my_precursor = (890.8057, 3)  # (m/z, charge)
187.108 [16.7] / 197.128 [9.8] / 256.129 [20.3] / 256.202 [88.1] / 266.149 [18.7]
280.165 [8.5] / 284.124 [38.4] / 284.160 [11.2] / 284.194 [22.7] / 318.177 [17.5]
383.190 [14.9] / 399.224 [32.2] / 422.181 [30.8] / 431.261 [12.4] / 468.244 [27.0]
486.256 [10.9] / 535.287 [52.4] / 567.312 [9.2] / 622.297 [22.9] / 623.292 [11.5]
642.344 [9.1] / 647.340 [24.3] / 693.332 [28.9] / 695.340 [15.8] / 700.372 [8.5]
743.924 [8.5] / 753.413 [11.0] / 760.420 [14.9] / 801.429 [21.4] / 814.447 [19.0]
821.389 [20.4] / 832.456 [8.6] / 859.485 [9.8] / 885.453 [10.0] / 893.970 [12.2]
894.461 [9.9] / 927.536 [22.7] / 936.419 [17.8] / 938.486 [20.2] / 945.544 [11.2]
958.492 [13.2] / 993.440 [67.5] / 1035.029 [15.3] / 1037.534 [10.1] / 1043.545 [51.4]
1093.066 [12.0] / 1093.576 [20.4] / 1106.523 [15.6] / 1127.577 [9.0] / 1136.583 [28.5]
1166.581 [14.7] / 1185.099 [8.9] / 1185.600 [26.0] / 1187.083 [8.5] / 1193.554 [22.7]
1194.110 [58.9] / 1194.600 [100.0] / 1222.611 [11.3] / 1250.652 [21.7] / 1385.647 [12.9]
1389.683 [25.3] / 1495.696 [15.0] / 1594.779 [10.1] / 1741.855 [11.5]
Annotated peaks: 318.177 y(3) +NGK; 431.261 y(4) +L; 647.340 y(6) +SE; 760.420 y(7) +I; 859.485 y(8) +V; 893.970 y(16)(2+); 958.492 y(17)(2+) +E; 1043.545 y(19)(2+) +GI; 1093.066 y(20)(2+) +V; 1136.583 y(21)(2+) +S; 1194.110 y(22)(2+) +D; 1250.652 y(23)(2+) +L; 284.194 b(2) +[+57.0215]-IL; 399.224 b(3) +D; 486.256 b(4) +S; 642.344 b(6) +VG; 187.108 y(2)-NH3; 885.453 y(16)-NH3(2+); 1035.029 y(19)-NH3(2+); 1127.577 y(21)-H2O(2+); 1185.099 y(22)-H2O(2+); 1185.600 y(22)-NH3(2+); 468.244 b(4)-H2O; 567.312 b(5)-H2O; 256.202 a(2); 1093.576 y(20)(2+)+i
Candidate: [+57.0215]-ILDSVGIEADDDRLNKVISELNGK
How sure: favoured

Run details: The sample comes from Homo sapiens. Experimental condition: strain: HEK293T; material: cells; treatment: paclitaxel (mitotic arrest); time: mitosis; medium: DMEM with 10% fetal bovine serum; extract: anti-FLAG immunoprecipitation, in-gel digest. Enzyme: trypsin. Spectra from Q Exactive HF, fragmentation method HCD.